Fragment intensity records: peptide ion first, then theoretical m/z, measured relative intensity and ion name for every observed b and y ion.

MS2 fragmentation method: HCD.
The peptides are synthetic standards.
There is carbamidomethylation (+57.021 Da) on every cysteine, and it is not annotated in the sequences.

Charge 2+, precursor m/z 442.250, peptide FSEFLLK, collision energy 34
147.113|31.0 (y1); 235.108|13.0 (b2); 260.197|52.0 (y2); 364.150|82.0 (b3); 373.281|22.0 (y3)
511.219|2.0 (b4); 520.349|29.0 (y4); 649.392|33.0 (y5); 736.424|100.0 (y6)

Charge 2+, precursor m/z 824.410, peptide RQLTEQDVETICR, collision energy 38
175.119|55.0 (y1); 285.167|8.0 (b2); 335.150|12.0 (y2); 378.704|1.0 (b6 2+); 398.251|8.0 (b3)
436.217|7.0 (b7 2+); 448.234|8.0 (y3); 485.751|2.0 (b8 2+); 499.299|5.0 (b4); 549.281|35.0 (y4)
550.273|5.0 (b9 2+); 628.341|21.0 (b5); 678.324|8.0 (y5); 756.400|11.0 (b6); 777.392|76.0 (y6)
871.427|100.0 (b7); 892.419|11.0 (y7); 970.495|15.0 (b8); 1020.478|16.0 (y8); 1099.538|24.0 (b9)
1149.521|11.0 (y9); 1200.585|15.0 (b10); 1250.568|17.0 (y10); 1313.670|8.0 (b11); 1363.652|18.0 (y11)
1473.700|3.0 (b12); 1491.711|13.0 (y12)

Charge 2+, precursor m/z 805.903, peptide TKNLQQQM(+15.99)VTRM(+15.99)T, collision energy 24
230.150|66.7 (b2); 344.193|33.3 (b3); 423.202|33.3 (y3); 457.277|33.3 (b4); 524.250|66.7 (y4)
672.856|66.7 (b11 2+); 746.374|100.0 (b12 2+); 755.379|66.7 (y12 2+); 898.412|66.7 (y7); 1026.471|66.7 (y8)
1154.529|66.7 (y9); 1381.656|66.7 (y11)

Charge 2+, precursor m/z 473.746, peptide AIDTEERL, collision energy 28
185.128|16.0 (b2); 288.203|2.0 (y2); 300.155|4.0 (b3); 417.246|7.0 (y3); 546.288|7.0 (y4)
647.336|22.0 (y5); 762.363|100.0 (y6); 875.447|2.0 (y7)

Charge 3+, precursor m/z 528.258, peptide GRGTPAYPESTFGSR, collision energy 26
175.119|1.0 (y1); 235.130|1.0 (b5 2+); 270.648|6.0 (b6 2+); 319.172|8.0 (y3); 352.180|20.0 (b7 2+)
372.199|1.0 (b4); 400.706|7.0 (b8 2+); 440.712|100.0 (y8 2+); 465.227|3.0 (b9 2+); 466.241|15.0 (y4)
522.243|13.0 (y9 2+); 540.289|68.0 (b6); 567.289|16.0 (y5); 654.321|38.0 (y6); 685.323|4.0 (y13 2+)
703.352|95.0 (b7); 783.363|14.0 (y7); 880.416|69.0 (y8); 929.448|4.0 (b9)

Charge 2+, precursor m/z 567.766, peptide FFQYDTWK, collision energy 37
147.113|56.0 (y1); 295.144|25.0 (b2); 333.192|100.0 (y2); 423.203|8.0 (b3); 434.240|88.0 (y3)
549.267|58.0 (y4); 712.330|89.0 (y5); 840.389|52.0 (y6); 987.457|29.0 (y7)

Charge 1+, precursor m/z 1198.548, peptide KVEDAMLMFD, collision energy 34
228.171|9.0 (b2); 281.113|16.0 (y2); 357.213|42.0 (b3); 412.154|5.0 (y3); 472.240|52.0 (b4)
543.277|45.0 (b5); 674.318|92.0 (b6); 787.402|100.0 (b7); 918.442|58.0 (b8); 1065.511|21.0 (b9)

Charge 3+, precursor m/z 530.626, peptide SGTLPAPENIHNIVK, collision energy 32
145.061|3.0 (b2); 147.113|8.0 (y1); 246.108|31.0 (b3); 246.181|5.0 (y2); 359.193|2.0 (b4)
359.265|1.0 (y3); 419.251|1.0 (y7 2+); 473.308|4.0 (y4); 483.772|2.0 (y8 2+); 532.298|100.0 (y9 2+)
567.817|14.0 (y10 2+); 610.367|8.0 (y5); 616.343|40.0 (y11 2+); 672.885|4.0 (y12 2+); 723.451|2.0 (y6)
837.494|7.0 (y7); 966.537|3.0 (y8); 1063.589|19.0 (y9); 1134.627|3.0 (y10)

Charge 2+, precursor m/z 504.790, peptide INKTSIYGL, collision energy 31
132.102|61.0 (y1); 189.123|100.0 (y2); 228.134|14.0 (b2); 352.187|37.0 (y3); 356.229|9.0 (b3)
457.277|8.0 (b4); 544.309|34.0 (b5); 552.303|2.0 (y5); 653.350|2.0 (y6); 657.393|27.0 (b6)
781.445|42.0 (y7); 820.456|15.0 (b7); 877.478|13.0 (b8); 895.488|72.0 (y8)

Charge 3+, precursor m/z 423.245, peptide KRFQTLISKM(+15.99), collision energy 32
166.053|45.0 (y1); 216.640|12.0 (b3 2+); 247.636|4.0 (y4 2+); 280.669|4.0 (b4 2+); 285.203|7.0 (b2)
294.148|46.0 (y2); 304.178|4.0 (y5 2+); 331.193|9.0 (b5 2+); 381.180|100.0 (y3); 387.735|12.0 (b6 2+)
432.272|11.0 (b3); 444.277|2.0 (b7 2+); 487.793|3.0 (b8 2+); 494.264|85.0 (y4); 551.840|3.0 (b9 2+)
560.330|32.0 (b4); 570.316|6.0 (y9 2+); 607.348|18.0 (y5); 661.378|16.0 (b5); 708.396|5.0 (y6)
774.462|18.0 (b6); 887.546|7.0 (b7); 974.578|5.0 (b8)